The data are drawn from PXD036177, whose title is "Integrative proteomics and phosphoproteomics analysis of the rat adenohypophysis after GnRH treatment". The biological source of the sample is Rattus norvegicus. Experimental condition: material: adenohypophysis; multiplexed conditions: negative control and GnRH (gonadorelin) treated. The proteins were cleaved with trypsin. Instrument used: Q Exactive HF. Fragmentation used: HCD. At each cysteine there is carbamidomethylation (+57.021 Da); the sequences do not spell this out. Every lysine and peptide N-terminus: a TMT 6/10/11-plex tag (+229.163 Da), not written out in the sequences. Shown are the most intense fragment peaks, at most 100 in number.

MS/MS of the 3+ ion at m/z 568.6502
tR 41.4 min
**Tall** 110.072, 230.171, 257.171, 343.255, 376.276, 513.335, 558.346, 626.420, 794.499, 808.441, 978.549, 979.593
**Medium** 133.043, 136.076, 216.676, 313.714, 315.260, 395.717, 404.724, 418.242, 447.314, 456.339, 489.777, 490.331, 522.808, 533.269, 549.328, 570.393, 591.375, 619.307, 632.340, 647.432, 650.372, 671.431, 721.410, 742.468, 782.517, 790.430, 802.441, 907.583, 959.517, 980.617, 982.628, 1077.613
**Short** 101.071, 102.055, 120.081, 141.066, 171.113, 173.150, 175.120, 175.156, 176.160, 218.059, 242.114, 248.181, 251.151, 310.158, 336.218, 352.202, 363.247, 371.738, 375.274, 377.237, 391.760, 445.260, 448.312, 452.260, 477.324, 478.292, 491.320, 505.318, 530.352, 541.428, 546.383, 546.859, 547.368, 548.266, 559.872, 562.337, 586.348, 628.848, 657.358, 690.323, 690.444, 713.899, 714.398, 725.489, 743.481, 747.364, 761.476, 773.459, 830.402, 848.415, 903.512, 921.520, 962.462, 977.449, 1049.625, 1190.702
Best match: SGALLACGIVN[Deamidated]SGVR
Est. probability: 90%
Other contenders: none in contention
Modifications: deamidation on N11
Calculated monoisotopic mass: 1702.9239 Da
Error: +2.9 ppm
Explained intensity: 20%
Bond coverage: 10 of 14
Protein match: 26S proteasome non-ATPase regulatory subunit 2 (Psmd2, Q4FZT9)
Protein positions: 442-456
Organism: Rattus norvegicus
Precursor neutral mass: 1702.929 Da
Residues the ladder does not order: S1-A3, S12-V14
Peak labels: Imm-C(cam) at 133.043, y1 at 175.120, whole tag at 230.171, y4 at 418.242, b3 at 445.260, a4 at 530.352, y5 at 533.269, b4 at 558.346, y6 at 632.340, y13-NH3++ at 657.358, b5 at 671.431, b6 at 742.468, y8 at 802.441, b8 at 959.517, y9 at 962.462